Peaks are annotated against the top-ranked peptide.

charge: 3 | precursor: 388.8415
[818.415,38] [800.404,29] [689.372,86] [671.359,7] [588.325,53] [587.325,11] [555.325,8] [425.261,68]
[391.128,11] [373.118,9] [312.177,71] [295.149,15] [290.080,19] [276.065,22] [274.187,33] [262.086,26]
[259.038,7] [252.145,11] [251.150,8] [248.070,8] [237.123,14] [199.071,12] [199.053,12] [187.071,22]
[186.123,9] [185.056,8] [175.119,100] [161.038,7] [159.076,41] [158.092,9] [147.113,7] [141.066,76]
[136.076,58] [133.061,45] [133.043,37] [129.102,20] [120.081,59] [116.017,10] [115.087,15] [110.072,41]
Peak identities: y1 at 175.119; y2 at 312.177; y3 at 425.261; y4 at 588.325; y5 at 689.372; y6 at 818.415; b2 at 187.071; y1-NH3 at 158.092; y2-NH3 at 295.149; y5-H2O at 671.359; y6-H2O at 800.404; a2 at 159.076; DC[+57.0215]-CO internal at 248.070; LH internal at 251.150; C[+57.0215]E-CO internal at 262.086; DC[+57.0215] internal at 276.065; C[+57.0215]E internal at 290.080; C[+57.0215]ET-H2O internal at 373.118; C[+57.0215]ET internal at 391.128; H immonium at 110.072; C(cam) immonium at 133.043; Y immonium at 136.076
Matches:
1. ADC[+57.0215]ETYLHR (0.99)
Mass error: -0.2 ppm | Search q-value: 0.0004 | Measured neutral mass: 1163.503 Da

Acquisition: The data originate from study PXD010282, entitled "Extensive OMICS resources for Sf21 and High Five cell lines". The study covers Spodoptera frugiperda and Trichoplusia ni. Conditions of this sample: strain: Sf21; material: cells; extract: tryptic peptides, high pH reversed-phase prefractionated; method: MaxQuant Andromeda peak list, HCD FTMS. The digest was prepared with trypsin. Processing: isotope clusters collapsed and converted to charge 1; other peaks left as measured.